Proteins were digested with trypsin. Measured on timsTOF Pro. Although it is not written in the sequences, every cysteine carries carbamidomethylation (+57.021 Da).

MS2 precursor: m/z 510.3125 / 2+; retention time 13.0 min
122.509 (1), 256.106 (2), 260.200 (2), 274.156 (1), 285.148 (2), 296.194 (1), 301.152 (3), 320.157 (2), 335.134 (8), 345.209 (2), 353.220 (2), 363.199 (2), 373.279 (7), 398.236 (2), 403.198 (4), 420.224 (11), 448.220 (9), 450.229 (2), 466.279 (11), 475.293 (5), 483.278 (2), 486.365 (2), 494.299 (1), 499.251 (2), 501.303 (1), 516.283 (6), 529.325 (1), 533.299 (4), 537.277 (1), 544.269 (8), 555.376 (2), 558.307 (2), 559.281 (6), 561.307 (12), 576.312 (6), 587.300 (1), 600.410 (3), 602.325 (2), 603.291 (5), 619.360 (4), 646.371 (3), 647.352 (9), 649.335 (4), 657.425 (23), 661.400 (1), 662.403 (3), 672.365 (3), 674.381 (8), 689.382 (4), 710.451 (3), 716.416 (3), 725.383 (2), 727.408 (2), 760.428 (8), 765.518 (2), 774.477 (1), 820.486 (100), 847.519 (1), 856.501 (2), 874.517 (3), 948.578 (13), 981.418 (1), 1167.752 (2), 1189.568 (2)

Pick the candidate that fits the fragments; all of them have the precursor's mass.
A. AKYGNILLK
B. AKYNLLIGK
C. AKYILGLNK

A; AKYGNILLK. Matched b and y ions stand at 11 for A, 4 for B and 4 for C.

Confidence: confident, 99%
Fragment matches: [(260.200, "y2+"), (373.279, "y3+"), (486.365, "y4+"), (600.410, "y5+"), (657.425, "y6+"), (820.486, "y7+"), (948.578, "y8+"), (363.199, "b3+"), (420.224, "b4+"), (647.352, "b6+"), (760.428, "b7+"), (466.279, "y8-NH3++"), (403.198, "b4-NH3+"), (856.501, "b8-NH3+"), (501.303, "p-H2O++"), (335.134, "internal YGN"), (398.236, "internal GNIL"), (448.220, "internal YGNI")]